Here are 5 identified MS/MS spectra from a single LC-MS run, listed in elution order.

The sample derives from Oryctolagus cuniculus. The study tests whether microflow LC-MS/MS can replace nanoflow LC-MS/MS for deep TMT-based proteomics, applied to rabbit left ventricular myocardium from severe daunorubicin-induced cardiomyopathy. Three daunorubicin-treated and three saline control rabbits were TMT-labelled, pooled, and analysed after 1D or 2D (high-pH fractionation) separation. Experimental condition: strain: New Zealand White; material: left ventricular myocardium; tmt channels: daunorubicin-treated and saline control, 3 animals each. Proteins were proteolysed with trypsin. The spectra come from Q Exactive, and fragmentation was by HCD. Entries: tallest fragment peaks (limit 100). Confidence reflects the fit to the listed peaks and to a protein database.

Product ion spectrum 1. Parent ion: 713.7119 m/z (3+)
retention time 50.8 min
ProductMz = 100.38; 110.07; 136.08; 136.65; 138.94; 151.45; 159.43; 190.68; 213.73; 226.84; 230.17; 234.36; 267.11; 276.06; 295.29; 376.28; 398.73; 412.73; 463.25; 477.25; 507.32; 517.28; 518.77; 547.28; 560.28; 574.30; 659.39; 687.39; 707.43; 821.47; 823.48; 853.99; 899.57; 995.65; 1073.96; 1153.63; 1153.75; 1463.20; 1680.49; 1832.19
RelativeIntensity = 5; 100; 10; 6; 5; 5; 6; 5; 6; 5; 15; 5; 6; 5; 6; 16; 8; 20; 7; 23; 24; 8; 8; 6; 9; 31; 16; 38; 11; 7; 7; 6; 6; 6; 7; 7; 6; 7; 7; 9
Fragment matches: 110.07 -> immonium H | 136.08 -> immonium Y | 230.17 -> tag ion | 267.11 -> int. HE | 376.28 -> y1 | 412.73 -> b6(2+) | 477.25 -> b7(2+) | 507.32 -> y2 | 517.28 -> b3 | 518.77 -> b8-H2O(2+) | 574.30 -> b4 | 659.39 -> a5 | 687.39 -> b5 | 707.43 -> y4 | 821.47 -> y5
Best match: [TMT6plex]-ESAGIHETTYNSIMK[TMT6plex]
Match confidence: 0.99

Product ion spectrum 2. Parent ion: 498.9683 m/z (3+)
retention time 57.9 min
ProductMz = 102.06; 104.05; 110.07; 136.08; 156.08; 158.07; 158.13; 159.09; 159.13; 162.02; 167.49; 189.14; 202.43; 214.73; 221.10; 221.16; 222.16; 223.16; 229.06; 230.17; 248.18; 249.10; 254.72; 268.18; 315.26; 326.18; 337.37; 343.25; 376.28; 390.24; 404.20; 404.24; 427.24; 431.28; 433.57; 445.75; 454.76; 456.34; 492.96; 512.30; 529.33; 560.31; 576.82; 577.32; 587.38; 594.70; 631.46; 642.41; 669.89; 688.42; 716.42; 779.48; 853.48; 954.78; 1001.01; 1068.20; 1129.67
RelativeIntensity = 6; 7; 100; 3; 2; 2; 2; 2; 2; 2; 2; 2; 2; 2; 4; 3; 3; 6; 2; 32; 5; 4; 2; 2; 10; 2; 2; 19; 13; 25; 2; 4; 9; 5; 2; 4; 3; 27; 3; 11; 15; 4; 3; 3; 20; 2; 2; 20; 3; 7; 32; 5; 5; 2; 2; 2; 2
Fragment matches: 102.06 -> immonium E | 104.05 -> immonium M | 110.07 -> immonium H | 230.17 -> tag ion | 315.26 -> a1 | 343.25 -> b1 | 376.28 -> y1 | 390.24 -> y4(2+) | 404.20 -> int. HIH[Oxidation] | 427.24 -> b5(2+) | 445.75 -> y5-H2O(2+) | 454.76 -> y5(2+) | 456.34 -> b2 | 492.96 -> precursor-H2O(3+) | 512.30 -> y2-NH3 | 529.33 -> y2 | 560.31 -> b7(2+) | 576.82 -> y7(2+) | 577.32 -> y7(2+) 13C | 587.38 -> b3 | 642.41 -> y3 | 688.42 -> a4 | 716.42 -> b4 | 779.48 -> y4 | 853.48 -> b5
Best match: [TMT6plex]-ILMEHIH[Oxidation]K[TMT6plex]
Match confidence: 0.90

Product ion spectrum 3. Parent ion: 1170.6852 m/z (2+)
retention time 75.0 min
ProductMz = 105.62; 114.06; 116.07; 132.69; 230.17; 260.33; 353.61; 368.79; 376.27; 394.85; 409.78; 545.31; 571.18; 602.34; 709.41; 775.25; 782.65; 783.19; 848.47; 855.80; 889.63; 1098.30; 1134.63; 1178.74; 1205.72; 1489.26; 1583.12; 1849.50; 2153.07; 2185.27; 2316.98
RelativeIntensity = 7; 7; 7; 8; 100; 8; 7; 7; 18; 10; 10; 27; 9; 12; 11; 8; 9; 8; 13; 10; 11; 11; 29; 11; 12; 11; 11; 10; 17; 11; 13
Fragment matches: 230.17 -> tag ion | 376.27 -> y1 | 545.31 -> b3 | 602.34 -> b4 | 709.41 -> b9(2+) | 848.47 -> b6 | 1134.63 -> y8
Best match: [TMT6plex]-LSDGVFK[TMT6plex]PDTFQGLK[TMT6plex] selected as M+1
Match confidence: 0.90

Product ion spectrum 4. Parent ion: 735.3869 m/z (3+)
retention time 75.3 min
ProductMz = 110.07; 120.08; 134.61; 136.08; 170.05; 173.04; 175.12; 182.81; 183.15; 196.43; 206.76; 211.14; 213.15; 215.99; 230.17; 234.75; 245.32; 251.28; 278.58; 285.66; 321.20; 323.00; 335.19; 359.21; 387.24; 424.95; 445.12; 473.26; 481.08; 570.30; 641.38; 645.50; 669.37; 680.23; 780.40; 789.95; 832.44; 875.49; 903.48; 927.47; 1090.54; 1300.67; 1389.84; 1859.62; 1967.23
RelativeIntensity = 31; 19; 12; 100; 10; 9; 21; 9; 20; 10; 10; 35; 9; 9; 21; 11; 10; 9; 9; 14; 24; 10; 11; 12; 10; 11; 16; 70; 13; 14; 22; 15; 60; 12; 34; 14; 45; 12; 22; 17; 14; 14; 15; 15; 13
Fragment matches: 110.07 -> immonium H | 120.08 -> immonium F | 136.08 -> immonium Y | 175.12 -> y1 | 183.15 -> int. PL-CO | 211.14 -> int. PL | 230.17 -> tag ion | 359.21 -> b1 | 473.26 -> b2 | 570.30 -> b3 | 641.38 -> a4 | 669.37 -> b4 | 780.40 -> y6 | 832.44 -> b5 | 875.49 -> a6 | 903.48 -> b6 | 927.47 -> y7 | 1090.54 -> y8 | 1300.67 -> y10
Best match: [TMT6plex]-ENPVYAPLYFPEELHR selected as M+1
Match confidence: 0.99

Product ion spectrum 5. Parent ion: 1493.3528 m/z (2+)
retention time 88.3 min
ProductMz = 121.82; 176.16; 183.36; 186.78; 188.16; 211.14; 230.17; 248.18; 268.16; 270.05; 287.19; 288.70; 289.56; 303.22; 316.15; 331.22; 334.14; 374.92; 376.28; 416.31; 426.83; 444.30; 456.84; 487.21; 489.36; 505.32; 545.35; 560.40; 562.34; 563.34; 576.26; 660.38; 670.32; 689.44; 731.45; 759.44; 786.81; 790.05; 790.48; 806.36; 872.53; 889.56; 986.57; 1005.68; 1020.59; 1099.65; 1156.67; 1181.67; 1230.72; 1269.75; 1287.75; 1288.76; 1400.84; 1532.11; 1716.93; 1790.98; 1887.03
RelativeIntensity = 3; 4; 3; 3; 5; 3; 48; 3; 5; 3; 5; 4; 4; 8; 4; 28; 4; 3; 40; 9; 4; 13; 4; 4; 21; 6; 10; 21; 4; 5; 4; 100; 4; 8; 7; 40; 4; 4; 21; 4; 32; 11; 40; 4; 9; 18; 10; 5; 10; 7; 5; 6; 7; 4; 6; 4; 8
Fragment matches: 211.14 -> int. PL | 230.17 -> tag ion | 268.16 -> int. LGP | 303.22 -> a1 | 316.15 -> int. TDV | 331.22 -> b1 | 376.28 -> y1 | 416.31 -> a2 | 444.30 -> b2 | 489.36 -> y2 | 545.35 -> b3 | 560.40 -> y3 | 660.38 -> b4 | 689.44 -> y4 | 731.45 -> a5 | 759.44 -> b5 | 790.48 -> y5 | 872.53 -> b6 | 889.56 -> y6 | 986.57 -> b7 | 1020.59 -> y7 | 1099.65 -> b8 | 1156.67 -> b9 | 1230.72 -> y9 | 1269.75 -> b10 | 1287.75 -> y10 | 1288.76 -> y10 13C | 1400.84 -> y11 | 1716.93 -> y15 | 1887.03 -> y17
Best match: [TMT6plex]-TITDVINIGIGGSDLGPLMVTEALK[TMT6plex]
Match confidence: 0.99